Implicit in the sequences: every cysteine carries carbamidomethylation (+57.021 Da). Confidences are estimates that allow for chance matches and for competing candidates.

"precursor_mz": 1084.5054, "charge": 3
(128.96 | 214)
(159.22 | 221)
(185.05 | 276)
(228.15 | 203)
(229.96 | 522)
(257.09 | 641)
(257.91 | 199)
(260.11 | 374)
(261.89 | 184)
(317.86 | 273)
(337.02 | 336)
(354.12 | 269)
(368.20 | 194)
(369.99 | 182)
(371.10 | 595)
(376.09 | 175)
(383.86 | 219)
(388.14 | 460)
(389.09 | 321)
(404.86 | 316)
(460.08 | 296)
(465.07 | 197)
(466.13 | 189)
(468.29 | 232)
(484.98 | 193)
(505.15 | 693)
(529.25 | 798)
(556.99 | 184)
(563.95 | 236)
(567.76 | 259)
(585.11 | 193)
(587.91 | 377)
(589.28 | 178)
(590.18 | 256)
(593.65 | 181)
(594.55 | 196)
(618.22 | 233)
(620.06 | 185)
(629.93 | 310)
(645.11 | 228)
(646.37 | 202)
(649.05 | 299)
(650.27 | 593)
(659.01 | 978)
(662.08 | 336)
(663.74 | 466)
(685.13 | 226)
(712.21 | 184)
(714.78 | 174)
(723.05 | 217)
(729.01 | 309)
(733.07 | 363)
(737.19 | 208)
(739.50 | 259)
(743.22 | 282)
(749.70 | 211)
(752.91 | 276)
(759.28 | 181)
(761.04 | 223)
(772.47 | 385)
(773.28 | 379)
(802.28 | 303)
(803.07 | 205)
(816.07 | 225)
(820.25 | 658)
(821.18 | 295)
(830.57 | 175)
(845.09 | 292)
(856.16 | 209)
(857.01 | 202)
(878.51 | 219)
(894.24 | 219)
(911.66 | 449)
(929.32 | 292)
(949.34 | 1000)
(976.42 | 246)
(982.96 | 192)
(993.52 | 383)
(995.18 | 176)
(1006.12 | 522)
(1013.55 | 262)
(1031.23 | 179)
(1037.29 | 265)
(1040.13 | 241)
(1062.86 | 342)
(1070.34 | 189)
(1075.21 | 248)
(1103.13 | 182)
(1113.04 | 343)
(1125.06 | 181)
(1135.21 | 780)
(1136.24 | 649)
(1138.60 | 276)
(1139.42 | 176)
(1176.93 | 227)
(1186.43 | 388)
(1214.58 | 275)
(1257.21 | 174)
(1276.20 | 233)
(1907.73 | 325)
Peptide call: QQNPTCSLEQMQVIVQTMWESLDETQK (confidence 0.99)
Modified residues: only the fixed ones
Molecular formula: C136H219N37O49S3
Error: -0.0 ppm
Matched intensity: 20%
Bond coverage: 9 of 26
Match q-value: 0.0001
Protein: LP01188p (Tox4, Q9W0D2)
Observed mass: 3250.494 Da
Stretches of unproven order: Q1-N3, P4-L8, E9-Q10, M11-T17, M18-W19, S21-L22, T25-K27
Assigned peaks: {"y8": 949.34, "y4": 505.15, "y7": 820.25, "b2 or y2-H2O": 257.09, "b3": 371.10, "b10": 1186.43, "b17^2": 993.52, "y7-H2O": 802.28, "y7 iso1": 821.18, "b8": 929.32, "b3-NH3": 354.12, "y1-H2O or b2^2": 128.96, "y5": 620.06, "b6-NH3": 712.21, "y3": 376.09}

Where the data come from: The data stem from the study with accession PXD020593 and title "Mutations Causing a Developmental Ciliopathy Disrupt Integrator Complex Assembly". Organisms in this study: Drosophila melanogaster and Homo sapiens. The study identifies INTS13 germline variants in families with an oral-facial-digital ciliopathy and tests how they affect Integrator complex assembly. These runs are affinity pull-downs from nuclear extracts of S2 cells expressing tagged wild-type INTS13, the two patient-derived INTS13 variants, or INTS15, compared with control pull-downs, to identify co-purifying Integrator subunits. The sample was digested using trypsin. Instrument: Orbitrap Fusion. Fragment m/z values are accurate only to about 0.5.